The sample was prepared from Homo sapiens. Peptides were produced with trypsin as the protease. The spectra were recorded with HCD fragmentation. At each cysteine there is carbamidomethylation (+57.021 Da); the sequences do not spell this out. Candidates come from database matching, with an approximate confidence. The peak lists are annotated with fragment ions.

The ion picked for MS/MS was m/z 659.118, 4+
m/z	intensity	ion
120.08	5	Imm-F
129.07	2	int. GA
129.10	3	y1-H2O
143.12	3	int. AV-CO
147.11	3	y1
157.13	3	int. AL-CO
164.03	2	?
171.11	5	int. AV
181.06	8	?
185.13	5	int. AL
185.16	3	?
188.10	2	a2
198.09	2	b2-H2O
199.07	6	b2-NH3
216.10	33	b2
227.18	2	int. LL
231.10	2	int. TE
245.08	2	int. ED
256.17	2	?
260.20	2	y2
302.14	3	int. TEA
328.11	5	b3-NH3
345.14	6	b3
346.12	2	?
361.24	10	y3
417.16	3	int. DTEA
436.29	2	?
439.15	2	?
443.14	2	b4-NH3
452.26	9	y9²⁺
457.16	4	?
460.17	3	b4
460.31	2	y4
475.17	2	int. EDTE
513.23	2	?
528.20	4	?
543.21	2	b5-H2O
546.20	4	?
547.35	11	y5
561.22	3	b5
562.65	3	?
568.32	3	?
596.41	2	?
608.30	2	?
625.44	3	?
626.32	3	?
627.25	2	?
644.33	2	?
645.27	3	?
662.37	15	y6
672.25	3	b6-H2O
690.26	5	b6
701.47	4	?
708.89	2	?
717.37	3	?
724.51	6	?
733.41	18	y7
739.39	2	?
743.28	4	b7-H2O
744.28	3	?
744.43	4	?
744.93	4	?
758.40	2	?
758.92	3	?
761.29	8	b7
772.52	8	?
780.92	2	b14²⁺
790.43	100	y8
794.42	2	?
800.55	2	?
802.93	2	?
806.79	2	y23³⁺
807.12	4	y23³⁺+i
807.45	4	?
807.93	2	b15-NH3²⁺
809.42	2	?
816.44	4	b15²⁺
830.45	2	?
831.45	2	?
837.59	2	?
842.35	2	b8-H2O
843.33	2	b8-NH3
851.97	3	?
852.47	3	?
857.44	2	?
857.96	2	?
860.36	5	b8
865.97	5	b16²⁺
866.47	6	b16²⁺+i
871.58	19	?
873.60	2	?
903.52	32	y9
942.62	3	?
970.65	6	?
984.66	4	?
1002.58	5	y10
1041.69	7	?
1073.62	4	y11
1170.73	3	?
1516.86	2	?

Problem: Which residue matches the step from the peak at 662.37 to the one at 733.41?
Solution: With a residue mass of 71.04, alanine (A) matches the gap of 71.04.

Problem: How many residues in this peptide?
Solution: It contains 25 residues.

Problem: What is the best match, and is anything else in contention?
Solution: SQEDTEAVFKKALLAVIGADSVTLK
Confidence in the match: 0.99
Lower-ranked matches: -

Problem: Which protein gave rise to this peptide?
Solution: U3 small nucleolar RNA-associated protein 6 homolog (UTP6, Q9NYH9), residues 453 to 477.

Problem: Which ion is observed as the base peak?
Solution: m/z 790.43: y8, the last 8 residues (GADSVTLK), charge 1+.